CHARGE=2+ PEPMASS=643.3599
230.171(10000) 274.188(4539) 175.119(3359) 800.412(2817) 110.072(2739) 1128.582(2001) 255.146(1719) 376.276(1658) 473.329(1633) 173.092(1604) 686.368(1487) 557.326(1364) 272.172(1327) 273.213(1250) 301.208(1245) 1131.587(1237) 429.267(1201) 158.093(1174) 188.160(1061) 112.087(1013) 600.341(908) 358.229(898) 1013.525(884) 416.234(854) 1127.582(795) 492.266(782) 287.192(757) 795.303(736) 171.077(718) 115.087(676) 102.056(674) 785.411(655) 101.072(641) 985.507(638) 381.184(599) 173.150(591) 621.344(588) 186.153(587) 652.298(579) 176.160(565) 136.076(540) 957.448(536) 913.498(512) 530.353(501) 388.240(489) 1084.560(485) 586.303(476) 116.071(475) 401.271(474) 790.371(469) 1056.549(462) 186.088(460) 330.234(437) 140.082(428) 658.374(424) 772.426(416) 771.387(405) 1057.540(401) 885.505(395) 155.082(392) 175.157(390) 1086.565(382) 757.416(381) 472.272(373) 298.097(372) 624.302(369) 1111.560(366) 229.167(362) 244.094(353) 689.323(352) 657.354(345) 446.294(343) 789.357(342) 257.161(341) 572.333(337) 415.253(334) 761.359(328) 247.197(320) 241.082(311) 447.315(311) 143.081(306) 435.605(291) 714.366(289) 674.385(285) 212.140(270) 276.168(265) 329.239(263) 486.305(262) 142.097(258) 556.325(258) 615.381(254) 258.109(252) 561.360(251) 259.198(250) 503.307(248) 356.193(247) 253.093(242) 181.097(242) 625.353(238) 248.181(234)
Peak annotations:
230.171  intact tag
175.119  y1
800.412  b6
255.146  y2-17
686.368  b5
557.326  b4
272.172  y2
273.213  a1
301.208  b1
429.267  b3
158.093  y1-17
112.087  immonium R-17
358.229  b2
102.056  immonium E
101.072  immonium Q
985.507  y9
913.498  b7
401.271  a3
330.234  a2
658.374  a5
885.505  a7
486.305  y4
356.193  y3-17
Top candidate: [+229.1629]-AGAQENLTPR
P(correct): 99%
PTMs: a TMT 6/10/11-plex tag on the N-terminus; Formula: C51[13C]4H93N16[15N]O18; Mass error: +4.9 ppm; Cleavages seen: 9 of 9; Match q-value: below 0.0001; Organism: Mus musculus; Observed mass: 1284.705 Da; Order taken from the database: none

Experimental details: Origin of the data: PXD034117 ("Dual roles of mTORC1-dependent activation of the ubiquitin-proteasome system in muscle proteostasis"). Species: Mus musculus. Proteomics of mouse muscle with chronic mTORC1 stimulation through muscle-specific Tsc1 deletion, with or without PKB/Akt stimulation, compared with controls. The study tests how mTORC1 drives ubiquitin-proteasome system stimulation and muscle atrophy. Conditions of this sample: material: skeletal muscle. Proteins were proteolysed with trypsin. Instrument | Q Exactive HF.